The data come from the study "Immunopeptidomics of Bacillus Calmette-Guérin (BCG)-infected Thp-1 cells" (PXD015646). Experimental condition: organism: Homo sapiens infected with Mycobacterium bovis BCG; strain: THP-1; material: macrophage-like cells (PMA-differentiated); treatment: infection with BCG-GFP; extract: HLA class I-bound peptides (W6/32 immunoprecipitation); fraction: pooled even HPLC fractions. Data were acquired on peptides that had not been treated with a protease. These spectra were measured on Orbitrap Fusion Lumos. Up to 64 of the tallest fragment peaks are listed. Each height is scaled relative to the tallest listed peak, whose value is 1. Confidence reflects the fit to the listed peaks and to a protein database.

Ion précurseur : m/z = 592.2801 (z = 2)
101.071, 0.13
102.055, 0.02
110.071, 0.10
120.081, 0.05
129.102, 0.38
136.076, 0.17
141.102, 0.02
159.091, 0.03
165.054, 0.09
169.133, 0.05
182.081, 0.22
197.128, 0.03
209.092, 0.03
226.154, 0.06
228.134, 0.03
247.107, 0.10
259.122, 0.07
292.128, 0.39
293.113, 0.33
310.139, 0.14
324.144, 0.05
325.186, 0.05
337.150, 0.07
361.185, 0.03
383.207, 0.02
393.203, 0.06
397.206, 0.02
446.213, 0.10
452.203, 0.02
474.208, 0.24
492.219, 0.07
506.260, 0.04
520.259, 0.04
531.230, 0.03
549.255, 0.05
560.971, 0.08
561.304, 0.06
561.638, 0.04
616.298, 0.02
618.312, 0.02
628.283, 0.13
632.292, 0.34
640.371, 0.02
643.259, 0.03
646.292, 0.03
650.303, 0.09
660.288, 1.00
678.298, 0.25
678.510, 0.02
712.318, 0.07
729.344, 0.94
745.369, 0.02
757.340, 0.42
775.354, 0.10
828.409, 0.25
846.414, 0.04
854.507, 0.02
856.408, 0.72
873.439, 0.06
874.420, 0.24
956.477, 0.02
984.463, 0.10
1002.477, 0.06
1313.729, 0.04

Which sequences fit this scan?
EPQHWPVQY
Match confidence: 99%

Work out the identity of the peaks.
660.288 [b5-H2O+]; 856.408 [b7-H2O+]; 757.340 [b6-H2O+]; 292.128 [y2-H2O+]; 293.113 [y2-NH3+]; 678.298 [b5+]; 874.420 [b7+]; 474.208 [b4-H2O+]; 182.081 [y1+]; 136.076 [imm. Y]; 310.139 [y2+]; 101.071 [imm. Q]; 775.354 [b6+]; 110.071 [imm. H]; 984.463 [b8-H2O+]; 650.303 [a5+]; 492.219 [b4+]; 337.150 [b3-H2O+]; 1002.477 [b8+]; 169.133 [int PV-CO]; 549.255 [int PQHW]; 324.144 [int HW]; 325.186 [int PVQ]; 506.260 [y4+]; 209.092 [b2-H2O+]; 228.134 [int VQ]; 197.128 [int PV]; 159.091 [imm. W]; 452.203 [int QHW]; 102.055 [a1+]; 383.207 [int WPV]

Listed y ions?
y1, y2 and y4.

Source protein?
Melanoma-associated antigen F1 (MAGEF1, Q9HAY2, Homo sapiens), residues 265 to 273.